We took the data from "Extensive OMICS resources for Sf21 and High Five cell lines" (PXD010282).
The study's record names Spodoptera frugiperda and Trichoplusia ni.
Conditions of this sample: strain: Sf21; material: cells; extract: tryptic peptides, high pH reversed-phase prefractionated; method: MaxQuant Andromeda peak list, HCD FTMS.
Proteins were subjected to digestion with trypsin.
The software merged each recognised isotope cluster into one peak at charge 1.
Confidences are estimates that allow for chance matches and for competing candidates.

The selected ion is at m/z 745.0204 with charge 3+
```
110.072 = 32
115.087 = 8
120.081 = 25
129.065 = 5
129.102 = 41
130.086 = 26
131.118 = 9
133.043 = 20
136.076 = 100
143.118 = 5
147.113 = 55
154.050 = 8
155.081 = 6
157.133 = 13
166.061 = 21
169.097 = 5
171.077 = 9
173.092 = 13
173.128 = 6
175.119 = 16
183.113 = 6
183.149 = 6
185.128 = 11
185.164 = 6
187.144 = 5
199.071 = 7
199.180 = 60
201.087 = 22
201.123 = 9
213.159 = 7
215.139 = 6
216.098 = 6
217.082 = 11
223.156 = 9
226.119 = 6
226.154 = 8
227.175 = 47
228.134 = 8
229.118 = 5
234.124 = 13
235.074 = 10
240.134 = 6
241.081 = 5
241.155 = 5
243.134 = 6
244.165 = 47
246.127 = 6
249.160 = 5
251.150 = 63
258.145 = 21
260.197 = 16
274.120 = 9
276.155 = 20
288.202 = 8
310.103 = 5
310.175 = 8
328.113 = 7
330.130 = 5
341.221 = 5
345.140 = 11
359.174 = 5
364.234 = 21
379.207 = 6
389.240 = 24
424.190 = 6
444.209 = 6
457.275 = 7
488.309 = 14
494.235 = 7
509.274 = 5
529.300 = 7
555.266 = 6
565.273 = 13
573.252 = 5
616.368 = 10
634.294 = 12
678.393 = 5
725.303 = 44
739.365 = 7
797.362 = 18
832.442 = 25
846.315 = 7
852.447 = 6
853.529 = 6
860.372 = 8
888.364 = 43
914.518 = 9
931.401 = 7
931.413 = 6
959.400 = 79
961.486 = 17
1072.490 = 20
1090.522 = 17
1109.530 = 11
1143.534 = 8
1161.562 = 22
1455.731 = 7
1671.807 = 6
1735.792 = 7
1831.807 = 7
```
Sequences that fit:
- IHQDAC[Carbamidomethyl]YAIAEESEQVLEK (firm, 99%)
Formula: C95H149N25O35S; Calculated monoisotopic mass: 2232.0369 Da; Share of listed intensity explained: 59%; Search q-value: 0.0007; Precursor neutral mass: 2232.039 Da; Residues the ladder does not order: I1-H2, S13-E14
Assigned peaks:
imm(H) 110.072
y1-H2O 129.102
y1-NH3 130.086
imm(C(cam)) 133.043
imm(Y) 136.076
y1 147.113
int(AI-CO) 157.133
int(AE-CO) 173.092
int(AI) 185.128
int(VL-CO) 185.164
int(ES-H2O) 199.071
int(AE) 201.087
int(VL) 213.159
int(LE-CO) 215.139
int(ES) 217.082
a2 223.156
int(QV) 228.134
int(LE) 243.134
b2 251.150
y2-H2O 258.145
y2 276.155
int(AEE) 330.130
int(QVL) 341.221
int(SEQ) 345.140
b3 379.207
y3 389.240
int(SEQV) 444.209
y4 488.309
b4 494.235
b5 565.273
y5 616.368
b6 725.303
y7 832.442
a7 860.372
b7 888.364
a8 931.413
b8 959.400
y8 961.486
b9 1072.490
y9 1090.522
b10 1143.534
y10 1161.562